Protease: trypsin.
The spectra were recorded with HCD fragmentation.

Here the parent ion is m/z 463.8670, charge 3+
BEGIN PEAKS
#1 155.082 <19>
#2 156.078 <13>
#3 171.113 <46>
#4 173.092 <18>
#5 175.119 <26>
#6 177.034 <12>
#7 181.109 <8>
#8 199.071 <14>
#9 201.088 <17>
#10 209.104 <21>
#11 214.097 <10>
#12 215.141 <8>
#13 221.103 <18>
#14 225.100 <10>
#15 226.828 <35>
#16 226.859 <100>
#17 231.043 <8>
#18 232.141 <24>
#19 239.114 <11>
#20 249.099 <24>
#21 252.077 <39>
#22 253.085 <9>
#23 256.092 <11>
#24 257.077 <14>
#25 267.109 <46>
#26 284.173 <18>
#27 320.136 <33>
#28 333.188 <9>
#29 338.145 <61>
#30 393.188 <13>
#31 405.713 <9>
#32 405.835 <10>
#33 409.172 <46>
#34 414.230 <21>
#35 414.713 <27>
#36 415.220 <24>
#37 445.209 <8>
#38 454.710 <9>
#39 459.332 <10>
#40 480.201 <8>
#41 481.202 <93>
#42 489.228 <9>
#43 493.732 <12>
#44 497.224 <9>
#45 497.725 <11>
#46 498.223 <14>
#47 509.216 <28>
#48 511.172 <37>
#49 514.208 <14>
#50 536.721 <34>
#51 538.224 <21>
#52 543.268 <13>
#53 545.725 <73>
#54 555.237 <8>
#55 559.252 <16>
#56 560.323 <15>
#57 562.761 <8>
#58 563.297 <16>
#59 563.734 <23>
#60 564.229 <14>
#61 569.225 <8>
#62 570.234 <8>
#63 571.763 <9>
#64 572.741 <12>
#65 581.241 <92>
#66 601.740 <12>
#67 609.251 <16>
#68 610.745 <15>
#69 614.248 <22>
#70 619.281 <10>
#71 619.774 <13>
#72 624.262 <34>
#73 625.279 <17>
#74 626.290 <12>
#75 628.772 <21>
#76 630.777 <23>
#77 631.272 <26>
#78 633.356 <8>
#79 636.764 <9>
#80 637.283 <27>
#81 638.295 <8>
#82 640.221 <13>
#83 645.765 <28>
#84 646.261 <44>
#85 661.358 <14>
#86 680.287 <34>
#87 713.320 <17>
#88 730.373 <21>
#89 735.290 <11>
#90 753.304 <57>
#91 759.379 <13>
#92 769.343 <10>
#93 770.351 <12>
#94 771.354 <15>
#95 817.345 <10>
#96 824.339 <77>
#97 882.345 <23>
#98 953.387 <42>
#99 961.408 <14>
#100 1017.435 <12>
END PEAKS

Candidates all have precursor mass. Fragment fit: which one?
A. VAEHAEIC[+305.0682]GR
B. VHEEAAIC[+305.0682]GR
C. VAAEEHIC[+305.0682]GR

Answer: A

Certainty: fairly high
Peak annotations: b(2) (171.11), y(1) (175.12), y(2) (232.14), y(7)-H2O²⁺ (536.72), y(7)²⁺ (545.73), b(6)-H2O (619.28), y(9)-H2O²⁺ (636.76), y(3) (640.22), y(9)²⁺ (645.77), y(4)-H2O (735.29), y(4) (753.30), y(5) (882.35), y(6) (953.39)